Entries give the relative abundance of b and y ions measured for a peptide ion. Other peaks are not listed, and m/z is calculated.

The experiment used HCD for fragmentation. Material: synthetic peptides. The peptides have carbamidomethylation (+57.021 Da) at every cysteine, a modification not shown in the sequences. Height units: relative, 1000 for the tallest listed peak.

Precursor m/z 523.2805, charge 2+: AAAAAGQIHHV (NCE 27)
<pre>
143.081:510 <b2>,
214.119:780 <b3>,
255.145:140 <y2>,
285.156:530 <b4>,
345.688:50 <y6++>,
356.193:190 <b5>,
381.206:160 <y7++>,
392.204:230 <y3>,
413.214:30 <b6>,
416.725:400 <y8++>,
452.243:710 <y9++>,
464.741:30 <b10++>,
487.762:150 <y10++>,
505.288:140 <y4>,
541.273:50 <b7>,
633.347:90 <y5>,
654.357:30 <b8>,
690.368:980 <y6>,
761.405:1000 <y7>,
791.416:30 <b9>,
832.442:560 <y8>,
903.480:370 <y9>
</pre>

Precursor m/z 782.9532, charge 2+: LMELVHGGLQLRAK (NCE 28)
<pre>
245.132:125 <b2>,
374.174:375 <b3>,
487.258:250 <b4>,
490.293:750 <y9++>,
586.327:125 <b5>,
596.370:250 <y11++>,
660.891:250 <y12++>,
723.386:250 <b6>,
726.411:125 <y13++>,
842.521:750 <y8>,
979.580:1000 <y9>,
1078.648:250 <y10>
</pre>

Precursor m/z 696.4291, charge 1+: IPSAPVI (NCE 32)
<pre>
211.144:150 <b2>,
231.170:80 <y2>,
298.176:150 <b3>,
328.223:1000 <y3>,
369.213:370 <b4>,
399.260:160 <y4>,
466.266:90 <b5>,
565.334:170 <b6>,
583.345:360 <y6>
</pre>

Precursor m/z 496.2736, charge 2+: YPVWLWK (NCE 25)
<pre>
147.113:50 <y1>,
261.123:130 <b2>,
333.192:70 <y2>,
360.192:40 <b3>,
366.216:20 <y5++>,
414.742:1000 <y6++>,
446.276:50 <y3>,
546.271:10 <b4>,
632.355:200 <y4>,
659.355:20 <b5>,
731.424:280 <y5>,
828.477:340 <y6>,
845.434:20 <b6>
</pre>